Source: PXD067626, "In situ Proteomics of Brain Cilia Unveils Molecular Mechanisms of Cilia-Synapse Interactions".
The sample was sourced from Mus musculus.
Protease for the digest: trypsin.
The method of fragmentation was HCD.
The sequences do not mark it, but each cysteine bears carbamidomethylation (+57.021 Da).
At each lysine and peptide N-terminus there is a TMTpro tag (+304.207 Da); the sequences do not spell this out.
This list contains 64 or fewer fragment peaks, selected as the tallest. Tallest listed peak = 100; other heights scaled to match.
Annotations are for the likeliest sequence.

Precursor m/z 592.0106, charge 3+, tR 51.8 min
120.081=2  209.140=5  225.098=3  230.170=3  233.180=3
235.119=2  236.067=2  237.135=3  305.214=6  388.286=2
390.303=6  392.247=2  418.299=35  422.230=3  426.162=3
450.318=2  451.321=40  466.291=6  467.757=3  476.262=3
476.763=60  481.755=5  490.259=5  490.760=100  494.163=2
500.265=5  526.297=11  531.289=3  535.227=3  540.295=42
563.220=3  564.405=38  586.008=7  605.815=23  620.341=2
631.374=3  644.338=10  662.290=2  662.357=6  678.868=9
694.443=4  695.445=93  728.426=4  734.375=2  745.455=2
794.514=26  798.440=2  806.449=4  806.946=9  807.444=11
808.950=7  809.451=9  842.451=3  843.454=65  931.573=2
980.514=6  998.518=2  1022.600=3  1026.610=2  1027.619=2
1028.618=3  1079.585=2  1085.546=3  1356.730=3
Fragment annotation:
451.321,y1 +K
564.405,y2 +L
695.445,y3 +M
794.514,y4 +V
931.573,y5 +H
466.291,y5^2
1356.730,y10
678.868,y10^2
418.299,b1 +L
728.426,b5
843.454,b6 +D
980.514,b7 +H
490.760,b7^2
1079.585,b8 +V
540.295,b8^2
605.815,b9^2 +M
662.357,b10^2 +L
481.755,b7-18^2
531.289,b8-18^2
390.303,a1
586.008,p-18^3
209.140,internal HV-28
237.135,internal HV
426.162,internal PS[Dehydrated]GSD
563.220,internal PS[Dehydrated]GSDH
305.214,cleaved tag
Putative peptide: LPS[Dehydrated]GSDHVMLK
Reliability: 0.40
Also possible: LPSGS[Dehydrated]DHVMLK (0.35); LPSGSD[Dehydrated]HVMLK (0.15)
Taxon: Mus musculus